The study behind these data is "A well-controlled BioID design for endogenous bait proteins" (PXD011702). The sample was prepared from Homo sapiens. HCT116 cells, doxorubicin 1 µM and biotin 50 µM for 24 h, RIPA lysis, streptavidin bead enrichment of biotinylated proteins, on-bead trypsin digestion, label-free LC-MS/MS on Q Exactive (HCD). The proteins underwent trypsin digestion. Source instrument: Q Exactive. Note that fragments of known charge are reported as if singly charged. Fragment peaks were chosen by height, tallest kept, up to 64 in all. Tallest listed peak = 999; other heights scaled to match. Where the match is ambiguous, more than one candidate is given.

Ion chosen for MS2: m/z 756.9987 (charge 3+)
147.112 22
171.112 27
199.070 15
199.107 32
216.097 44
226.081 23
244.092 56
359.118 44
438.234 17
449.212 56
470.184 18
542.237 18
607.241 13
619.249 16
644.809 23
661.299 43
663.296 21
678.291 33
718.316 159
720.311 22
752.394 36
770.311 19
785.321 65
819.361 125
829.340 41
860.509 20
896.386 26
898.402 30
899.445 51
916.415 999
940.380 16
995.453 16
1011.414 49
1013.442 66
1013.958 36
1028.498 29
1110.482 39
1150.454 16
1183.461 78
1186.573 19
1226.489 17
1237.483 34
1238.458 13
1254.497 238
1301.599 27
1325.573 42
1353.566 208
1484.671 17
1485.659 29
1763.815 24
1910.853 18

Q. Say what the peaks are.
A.
* 147.112 = y1
* 171.112 = int. AV
* 199.107 = int. PT
* 216.097 = a2
* 226.081 = b2-H2O
* 244.092 = b2
* 359.118 = b3
* 449.212 = y4
* 470.184 = int. PGEDA
* 619.249 = b12-NH3++
* 661.299 = y6
* 718.316 = y7
* 785.321 = b7
* 819.361 = y8
* 898.402 = y9-H2O
* 916.415 = y9
* 1013.442 = y20++
* 1183.461 = b11
* 1237.483 = b12-NH3
* 1254.497 = b12
* 1325.573 = a13
* 1353.566 = b13
* 1484.671 = y15
* 1763.815 = y18
* 1910.853 = y19

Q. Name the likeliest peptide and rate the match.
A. NEDFAAHPGEDAVPTGPDCQAK
P(correct): 99%
Also possible: -

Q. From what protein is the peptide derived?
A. A-kinase anchor protein 12 (AKAP12, Q02952), residues 1461 to 1482.

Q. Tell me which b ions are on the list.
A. b2, b3, b7, b11, b12 and b13.